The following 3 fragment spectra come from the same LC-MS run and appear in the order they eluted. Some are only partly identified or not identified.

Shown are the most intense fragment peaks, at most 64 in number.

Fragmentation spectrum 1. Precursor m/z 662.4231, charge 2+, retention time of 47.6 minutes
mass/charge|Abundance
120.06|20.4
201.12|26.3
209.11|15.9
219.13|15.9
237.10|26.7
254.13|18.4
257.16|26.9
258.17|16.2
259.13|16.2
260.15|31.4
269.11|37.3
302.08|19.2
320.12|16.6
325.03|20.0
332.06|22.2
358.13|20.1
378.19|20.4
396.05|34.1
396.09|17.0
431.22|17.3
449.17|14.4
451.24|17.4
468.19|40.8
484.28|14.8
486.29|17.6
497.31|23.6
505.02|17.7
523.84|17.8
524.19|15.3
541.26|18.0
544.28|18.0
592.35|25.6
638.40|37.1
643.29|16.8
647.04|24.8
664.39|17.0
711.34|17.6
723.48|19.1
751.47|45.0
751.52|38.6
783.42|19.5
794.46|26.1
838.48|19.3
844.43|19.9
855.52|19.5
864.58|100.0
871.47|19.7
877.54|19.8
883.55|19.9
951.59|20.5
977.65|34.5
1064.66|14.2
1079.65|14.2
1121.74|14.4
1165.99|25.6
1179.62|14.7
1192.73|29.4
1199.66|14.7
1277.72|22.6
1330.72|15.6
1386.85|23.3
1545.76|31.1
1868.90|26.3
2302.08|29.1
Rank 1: APRSLLLLLSGAL
Assignment confidence: fairly high
Lower-ranked matches: n/a
Calculated monoisotopic mass: 1322.8286 Da
Explained intensity: 23%
Labelled peaks:
ion	m/z
y3	260.15
b10-18^2	523.84
b6	638.40
a7	723.48
b7	751.47
b8	864.58
b9	977.65
b10	1064.66
b11	1121.74
b12	1192.73

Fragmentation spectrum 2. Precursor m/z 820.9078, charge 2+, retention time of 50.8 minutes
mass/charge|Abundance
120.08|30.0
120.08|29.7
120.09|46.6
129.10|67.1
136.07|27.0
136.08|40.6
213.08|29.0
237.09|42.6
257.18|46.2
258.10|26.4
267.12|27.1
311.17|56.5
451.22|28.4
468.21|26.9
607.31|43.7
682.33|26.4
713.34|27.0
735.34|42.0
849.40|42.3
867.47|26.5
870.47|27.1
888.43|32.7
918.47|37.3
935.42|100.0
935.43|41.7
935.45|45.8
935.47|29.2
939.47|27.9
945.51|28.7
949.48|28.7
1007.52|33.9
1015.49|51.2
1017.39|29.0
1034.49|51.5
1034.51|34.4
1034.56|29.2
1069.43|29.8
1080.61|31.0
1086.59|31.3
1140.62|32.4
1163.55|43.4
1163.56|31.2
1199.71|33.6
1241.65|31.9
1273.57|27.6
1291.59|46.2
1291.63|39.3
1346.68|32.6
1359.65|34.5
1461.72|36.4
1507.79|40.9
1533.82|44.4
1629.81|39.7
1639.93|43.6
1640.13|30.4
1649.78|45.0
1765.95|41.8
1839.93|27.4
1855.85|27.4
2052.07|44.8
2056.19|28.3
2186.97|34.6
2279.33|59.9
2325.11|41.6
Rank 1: NPVNYFAEVEQIAF
Assignment confidence: fairly high
Lower-ranked matches: n/a
Calculated monoisotopic mass: 1639.7882 Da
Explained intensity: 21%
Labelled peaks:
ion	m/z
imm. F	120.08
imm. Y	136.08
b3	311.17
y5	607.31
b6	735.34
y8-18	888.43
b8	935.42
b9	1034.49
b10	1163.55
b11-18	1273.57
b11	1291.59

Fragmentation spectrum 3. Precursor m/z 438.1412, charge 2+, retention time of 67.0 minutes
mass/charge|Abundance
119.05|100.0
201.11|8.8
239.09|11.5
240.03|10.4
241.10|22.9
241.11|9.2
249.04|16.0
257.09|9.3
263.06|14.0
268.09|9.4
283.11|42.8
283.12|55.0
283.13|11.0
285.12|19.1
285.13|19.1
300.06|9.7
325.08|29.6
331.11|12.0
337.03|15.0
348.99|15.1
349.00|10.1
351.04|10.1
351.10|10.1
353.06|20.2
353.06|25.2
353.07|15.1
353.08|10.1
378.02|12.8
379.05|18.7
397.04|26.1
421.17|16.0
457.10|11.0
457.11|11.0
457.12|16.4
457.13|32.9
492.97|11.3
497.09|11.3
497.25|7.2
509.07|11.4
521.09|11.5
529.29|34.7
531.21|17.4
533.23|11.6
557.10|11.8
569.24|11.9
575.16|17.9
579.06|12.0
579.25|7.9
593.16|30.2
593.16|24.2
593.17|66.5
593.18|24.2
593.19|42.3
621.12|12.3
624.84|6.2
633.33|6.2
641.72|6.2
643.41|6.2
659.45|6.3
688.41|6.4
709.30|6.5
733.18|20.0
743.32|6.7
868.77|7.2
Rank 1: no peptide assigned

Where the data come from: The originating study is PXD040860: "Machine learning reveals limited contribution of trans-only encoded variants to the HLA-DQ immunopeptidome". The sample is from Homo sapiens. Enzyme: none (no digestion step). The data come from TripleTOF 5600.